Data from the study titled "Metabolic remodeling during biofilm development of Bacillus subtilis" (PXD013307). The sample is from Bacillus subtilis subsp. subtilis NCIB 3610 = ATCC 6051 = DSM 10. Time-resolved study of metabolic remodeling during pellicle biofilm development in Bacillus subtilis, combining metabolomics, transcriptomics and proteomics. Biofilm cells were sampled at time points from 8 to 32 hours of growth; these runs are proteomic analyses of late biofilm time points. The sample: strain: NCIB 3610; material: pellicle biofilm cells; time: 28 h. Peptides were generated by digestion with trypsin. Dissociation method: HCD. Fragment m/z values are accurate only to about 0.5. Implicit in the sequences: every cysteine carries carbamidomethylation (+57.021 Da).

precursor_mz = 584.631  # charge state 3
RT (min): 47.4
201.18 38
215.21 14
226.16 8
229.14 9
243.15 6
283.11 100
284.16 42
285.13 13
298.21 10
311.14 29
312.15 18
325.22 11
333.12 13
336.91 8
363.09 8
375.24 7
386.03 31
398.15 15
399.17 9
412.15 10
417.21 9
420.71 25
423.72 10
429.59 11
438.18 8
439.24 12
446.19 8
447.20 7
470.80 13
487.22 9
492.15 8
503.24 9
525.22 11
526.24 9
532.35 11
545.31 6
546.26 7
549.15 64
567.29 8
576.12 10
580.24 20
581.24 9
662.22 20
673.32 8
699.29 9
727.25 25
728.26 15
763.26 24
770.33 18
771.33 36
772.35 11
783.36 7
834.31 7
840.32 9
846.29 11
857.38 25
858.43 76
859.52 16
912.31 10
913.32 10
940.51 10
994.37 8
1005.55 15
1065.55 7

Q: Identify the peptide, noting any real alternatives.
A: FHLAEGQELFYLER, almost certain

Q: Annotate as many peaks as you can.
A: y8^2 at 549.15 | y6^2 at 420.71 | y5 at 727.25 | y4 at 580.24 | y5+i at 728.26 | b3 at 398.15 | b8 at 912.31 | y6 at 840.32 | y3 at 417.21 | y4+i at 581.24 | b7 at 783.36

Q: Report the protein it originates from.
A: Uncharacterized HTH-type transcriptional regulator YmfC (ymfC, O31761), residues 120 to 133.

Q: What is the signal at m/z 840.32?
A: mz=840.32; ion=y6; description=the last 6 residues (LFYLER), charge 1+

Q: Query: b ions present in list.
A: b3, b7 and b8.

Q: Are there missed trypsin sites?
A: It has none.